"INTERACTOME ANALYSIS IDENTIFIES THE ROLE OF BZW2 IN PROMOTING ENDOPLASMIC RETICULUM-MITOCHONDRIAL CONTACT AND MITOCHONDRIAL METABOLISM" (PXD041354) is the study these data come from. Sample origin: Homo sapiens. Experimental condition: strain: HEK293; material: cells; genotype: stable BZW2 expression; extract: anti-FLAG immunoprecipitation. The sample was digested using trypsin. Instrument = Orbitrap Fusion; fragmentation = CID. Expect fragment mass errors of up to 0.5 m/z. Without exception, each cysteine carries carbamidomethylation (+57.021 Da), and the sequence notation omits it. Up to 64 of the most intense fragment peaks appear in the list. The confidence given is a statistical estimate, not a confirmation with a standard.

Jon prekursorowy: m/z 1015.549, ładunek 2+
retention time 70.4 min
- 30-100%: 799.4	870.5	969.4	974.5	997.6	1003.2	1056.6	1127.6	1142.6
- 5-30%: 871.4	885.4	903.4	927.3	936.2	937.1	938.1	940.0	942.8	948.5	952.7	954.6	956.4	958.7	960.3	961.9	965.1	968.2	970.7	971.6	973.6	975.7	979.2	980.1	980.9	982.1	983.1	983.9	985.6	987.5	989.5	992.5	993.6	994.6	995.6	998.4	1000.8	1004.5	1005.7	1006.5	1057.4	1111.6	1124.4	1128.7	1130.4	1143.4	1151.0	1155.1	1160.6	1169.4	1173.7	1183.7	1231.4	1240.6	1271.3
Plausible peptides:
1) TSDVSQATLASVAPVFTVTK[Label:13C(6)15N(2)]	0.90
Mods: a heavy SILAC label on K20
Calculated mass: 2029.0823 Da
Bonds covered: 6 of 19
From protein: Magnesium transporter MRS2 homolog, mitochondrial (MRS2, Q9HD23)
Residues: 71-90
Organism: Homo sapiens
Residues whose order the peaks leave open: T1-T8, P14-K20
Fragment ions: 799.4 y7 | 870.5 y8 | 871.4 y8 13C | 885.4 b9-18 | 903.4 b9 | 969.4 y9 | 974.5 b10 | 975.7 b10 13C | 1006.5 precursor-18(2+) | 1056.6 y10 | 1057.4 y10 13C | 1127.6 y11 | 1128.7 y11 13C | 1142.6 b12-18 | 1143.4 b12-18 13C | 1160.6 b12 | 1231.4 b13 | 1240.6 y12